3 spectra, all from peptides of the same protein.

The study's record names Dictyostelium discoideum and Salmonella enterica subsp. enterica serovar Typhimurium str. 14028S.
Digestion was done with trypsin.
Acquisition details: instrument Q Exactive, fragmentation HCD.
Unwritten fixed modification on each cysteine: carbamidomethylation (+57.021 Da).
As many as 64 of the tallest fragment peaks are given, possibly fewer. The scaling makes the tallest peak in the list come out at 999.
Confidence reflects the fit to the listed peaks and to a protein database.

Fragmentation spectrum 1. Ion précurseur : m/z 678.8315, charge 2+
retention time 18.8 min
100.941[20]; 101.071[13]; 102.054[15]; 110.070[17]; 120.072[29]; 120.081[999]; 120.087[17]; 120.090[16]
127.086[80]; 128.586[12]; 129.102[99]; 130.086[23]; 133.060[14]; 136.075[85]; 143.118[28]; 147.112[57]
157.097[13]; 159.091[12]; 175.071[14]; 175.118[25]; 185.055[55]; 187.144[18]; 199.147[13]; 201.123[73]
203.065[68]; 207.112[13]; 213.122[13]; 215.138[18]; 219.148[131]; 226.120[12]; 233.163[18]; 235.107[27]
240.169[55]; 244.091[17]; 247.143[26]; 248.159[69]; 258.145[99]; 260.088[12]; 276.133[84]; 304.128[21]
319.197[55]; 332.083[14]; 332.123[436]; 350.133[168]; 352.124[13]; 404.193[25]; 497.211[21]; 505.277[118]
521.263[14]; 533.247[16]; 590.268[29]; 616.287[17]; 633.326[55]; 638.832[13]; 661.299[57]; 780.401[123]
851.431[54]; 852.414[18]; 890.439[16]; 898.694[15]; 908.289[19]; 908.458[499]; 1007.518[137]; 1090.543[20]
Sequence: DSFVGAFQWATK
Reliability: 0.99
Fragment assignments:
100.941[20] "unassigned"; 101.071[13] "immonium Q"; 102.054[15] "unassigned"; 110.070[17] "unassigned"; 120.072[29] "unassigned"; 120.081[999] "immonium F"; 120.087[17] "unassigned"; 120.090[16] "unassigned"
127.086[80] "unassigned"; 128.586[12] "unassigned"; 129.102[99] "y1-18"; 130.086[23] "y1-17"; 133.060[14] "unassigned"; 136.075[85] "unassigned"; 143.118[28] "unassigned"; 147.112[57] "y1"
157.097[13] "int. VG"; 159.091[12] "immonium W"; 175.071[14] "a2"; 175.118[25] "unassigned"; 185.055[55] "b2-18"; 187.144[18] "unassigned"; 199.147[13] "unassigned"; 201.123[73] "unassigned"
203.065[68] "b2"; 207.112[13] "int. SF-28"; 213.122[13] "unassigned"; 215.138[18] "unassigned"; 219.148[131] "int. FV-28"; 226.120[12] "unassigned"; 233.163[18] "unassigned"; 235.107[27] "int. SF"
240.169[55] "unassigned"; 244.091[17] "unassigned"; 247.143[26] "int. FV"; 248.159[69] "y2"; 258.145[99] "unassigned"; 260.088[12] "unassigned"; 276.133[84] "int. FQ"; 304.128[21] "unassigned"
319.197[55] "y3"; 332.083[14] "unassigned"; 332.123[436] "b3-18"; 350.133[168] "b3"; 352.124[13] "unassigned"; 404.193[25] "int. GAFQ"; 497.211[21] "unassigned"; 505.277[118] "y4"
521.263[14] "unassigned"; 533.247[16] "int. AFQW"; 590.268[29] "unassigned"; 616.287[17] "unassigned"; 633.326[55] "y5"; 638.832[13] "unassigned"; 661.299[57] "unassigned"; 780.401[123] "y6"
851.431[54] "y7"; 852.414[18] "unassigned"; 890.439[16] "y8-18"; 898.694[15] "unassigned"; 908.289[19] "unassigned"; 908.458[499] "y8"; 1007.518[137] "y9"; 1090.543[20] "unassigned"

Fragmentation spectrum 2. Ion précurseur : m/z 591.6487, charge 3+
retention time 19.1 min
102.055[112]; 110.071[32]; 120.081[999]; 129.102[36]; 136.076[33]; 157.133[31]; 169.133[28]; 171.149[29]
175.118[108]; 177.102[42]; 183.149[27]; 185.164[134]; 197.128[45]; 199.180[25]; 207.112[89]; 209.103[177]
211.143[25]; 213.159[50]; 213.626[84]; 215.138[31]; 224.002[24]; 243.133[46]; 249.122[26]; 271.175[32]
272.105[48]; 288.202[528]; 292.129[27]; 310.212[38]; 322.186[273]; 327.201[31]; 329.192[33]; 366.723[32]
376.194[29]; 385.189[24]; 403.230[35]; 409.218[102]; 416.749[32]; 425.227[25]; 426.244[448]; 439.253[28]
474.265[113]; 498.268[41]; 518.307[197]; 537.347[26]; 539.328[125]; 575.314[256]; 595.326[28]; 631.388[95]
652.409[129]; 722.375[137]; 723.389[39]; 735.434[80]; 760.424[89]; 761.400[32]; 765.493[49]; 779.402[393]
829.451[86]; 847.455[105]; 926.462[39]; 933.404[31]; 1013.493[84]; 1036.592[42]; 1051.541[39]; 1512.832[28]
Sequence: AHLPVLESFGFTADLR
Reliability: 0.99
Fragment assignments:
102.055[112] "immonium E"; 110.071[32] "immonium H"; 120.081[999] "immonium F"; 129.102[36] "unassigned"; 136.076[33] "unassigned"; 157.133[31] "unassigned"; 169.133[28] "int. PV-28"; 171.149[29] "unassigned"
175.118[108] "y1"; 177.102[42] "unassigned"; 183.149[27] "int. LP-28"; 185.164[134] "int. VL-28"; 197.128[45] "int. PV"; 199.180[25] "unassigned"; 207.112[89] "unassigned"; 209.103[177] "b2"
211.143[25] "int. LP"; 213.159[50] "int. VL"; 213.626[84] "unassigned"; 215.138[31] "int. LE-28"; 224.002[24] "unassigned"; 243.133[46] "int. LE"; 249.122[26] "int. FT"; 271.175[32] "y2-17"
272.105[48] "unassigned"; 288.202[528] "y2"; 292.129[27] "int. SFG"; 310.212[38] "int. LPV"; 322.186[273] "b3"; 327.201[31] "unassigned"; 329.192[33] "unassigned"; 366.723[32] "unassigned"
376.194[29] "unassigned"; 385.189[24] "unassigned"; 403.230[35] "y3"; 409.218[102] "unassigned"; 416.749[32] "unassigned"; 425.227[25] "unassigned"; 426.244[448] "unassigned"; 439.253[28] "int. PVLE"
474.265[113] "y4"; 498.268[41] "unassigned"; 518.307[197] "b5"; 537.347[26] "unassigned"; 539.328[125] "unassigned"; 575.314[256] "y5"; 595.326[28] "unassigned"; 631.388[95] "b6"
652.409[129] "unassigned"; 722.375[137] "y6"; 723.389[39] "unassigned"; 735.434[80] "unassigned"; 760.424[89] "b7"; 761.400[32] "y7-18"; 765.493[49] "unassigned"; 779.402[393] "y7"
829.451[86] "b8-18"; 847.455[105] "b8"; 926.462[39] "y8"; 933.404[31] "unassigned"; 1013.493[84] "y9"; 1036.592[42] "unassigned"; 1051.541[39] "b10"; 1512.832[28] "unassigned"

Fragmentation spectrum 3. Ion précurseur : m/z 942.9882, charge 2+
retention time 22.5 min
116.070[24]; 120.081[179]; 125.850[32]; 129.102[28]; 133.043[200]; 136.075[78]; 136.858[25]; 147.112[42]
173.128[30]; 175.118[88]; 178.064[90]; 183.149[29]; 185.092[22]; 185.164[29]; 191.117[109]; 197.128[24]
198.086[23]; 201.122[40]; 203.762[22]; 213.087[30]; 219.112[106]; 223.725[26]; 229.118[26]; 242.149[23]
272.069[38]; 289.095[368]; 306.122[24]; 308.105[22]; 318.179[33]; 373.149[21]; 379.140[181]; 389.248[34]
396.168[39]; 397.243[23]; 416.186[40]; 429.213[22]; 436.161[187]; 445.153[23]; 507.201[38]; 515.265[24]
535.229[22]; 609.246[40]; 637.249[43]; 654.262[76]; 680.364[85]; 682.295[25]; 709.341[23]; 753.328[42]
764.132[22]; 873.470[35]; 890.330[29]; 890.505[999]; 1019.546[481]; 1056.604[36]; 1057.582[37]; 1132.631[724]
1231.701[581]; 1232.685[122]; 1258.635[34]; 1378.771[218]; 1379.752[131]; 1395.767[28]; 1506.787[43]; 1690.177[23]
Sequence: AFCQFVLEPIYQLTR
Reliability: 0.99
Fragment assignments:
116.070[24] "unassigned"; 120.081[179] "immonium F"; 125.850[32] "unassigned"; 129.102[28] "unassigned"; 133.043[200] "immonium C(cam)"; 136.075[78] "immonium Y"; 136.858[25] "unassigned"; 147.112[42] "unassigned"
173.128[30] "unassigned"; 175.118[88] "y1"; 178.064[90] "unassigned"; 183.149[29] "unassigned"; 185.092[22] "unassigned"; 185.164[29] "unassigned"; 191.117[109] "a2"; 197.128[24] "unassigned"
198.086[23] "unassigned"; 201.122[40] "unassigned"; 203.762[22] "unassigned"; 213.087[30] "unassigned"; 219.112[106] "b2"; 223.725[26] "unassigned"; 229.118[26] "unassigned"; 242.149[23] "int. QL"
272.069[38] "unassigned"; 289.095[368] "int. CQ"; 306.122[24] "unassigned"; 308.105[22] "int. FC"; 318.179[33] "unassigned"; 373.149[21] "unassigned"; 379.140[181] "b3"; 389.248[34] "y3"
396.168[39] "unassigned"; 397.243[23] "unassigned"; 416.186[40] "unassigned"; 429.213[22] "unassigned"; 436.161[187] "int. FCQ"; 445.153[23] "unassigned"; 507.201[38] "b4"; 515.265[24] "unassigned"
535.229[22] "int. CQFV"; 609.246[40] "unassigned"; 637.249[43] "b5-17"; 654.262[76] "b5"; 680.364[85] "y5"; 682.295[25] "unassigned"; 709.341[23] "unassigned"; 753.328[42] "b6"
764.132[22] "unassigned"; 873.470[35] "y7-17"; 890.330[29] "unassigned"; 890.505[999] "y7"; 1019.546[481] "y8"; 1056.604[36] "unassigned"; 1057.582[37] "unassigned"; 1132.631[724] "y9"
1231.701[581] "y10"; 1232.685[122] "unassigned"; 1258.635[34] "unassigned"; 1378.771[218] "y11"; 1379.752[131] "unassigned"; 1395.767[28] "unassigned"; 1506.787[43] "unassigned"; 1690.177[23] "unassigned"

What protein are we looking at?
Elongation factor 2 (efbA, P15112, Dictyostelium discoideum).

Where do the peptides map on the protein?
AFCQFVLEPIYQLTR (270-284), DSFVGAFQWATK (660-671), AHLPVLESFGFTADLR (769-784).

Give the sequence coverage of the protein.
5% of the sequence (43 out of 839 residues).